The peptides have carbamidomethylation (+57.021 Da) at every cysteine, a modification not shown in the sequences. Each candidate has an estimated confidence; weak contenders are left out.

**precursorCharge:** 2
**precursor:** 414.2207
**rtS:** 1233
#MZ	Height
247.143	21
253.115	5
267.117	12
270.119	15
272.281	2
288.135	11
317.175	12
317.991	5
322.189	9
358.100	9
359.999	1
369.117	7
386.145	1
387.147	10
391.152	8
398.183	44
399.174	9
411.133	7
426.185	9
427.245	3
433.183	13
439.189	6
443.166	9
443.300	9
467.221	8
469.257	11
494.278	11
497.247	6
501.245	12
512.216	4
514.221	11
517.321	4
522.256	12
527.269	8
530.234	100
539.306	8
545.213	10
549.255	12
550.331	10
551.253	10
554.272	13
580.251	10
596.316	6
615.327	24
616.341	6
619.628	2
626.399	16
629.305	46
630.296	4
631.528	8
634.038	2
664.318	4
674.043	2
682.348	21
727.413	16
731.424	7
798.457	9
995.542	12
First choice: VVVPYHGG
How sure: 0.90
Close rivals: none found
PTMs: none
Precursor mass error: -8.3 ppm
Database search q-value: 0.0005
Source protein: DNA primase (dnaG, A0A1M5FUU6)
Position in protein: 682-689
Residues whose order the peaks leave open: H6-G8
Fragment assignments: 270.119 (y3), 433.183 (y4), 530.234 (y5), 629.305 (y6), 398.183 (int(PYH)), 497.247 (int(VPYH))

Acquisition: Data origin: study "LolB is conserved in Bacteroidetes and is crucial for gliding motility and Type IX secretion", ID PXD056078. Sample: Flavobacterium johnsoniae. Membranes pelleted by ultracentrifugation, inner membrane solubilized with N-lauroylsarcosine; FASP trypsin digestion; nanoElute2 60 min gradient, C18 25 cm column; timsTOF Pro PASEF; PEAKS label-free quantification. Digestion enzyme: trypsin. Instrument = timsTOF Pro.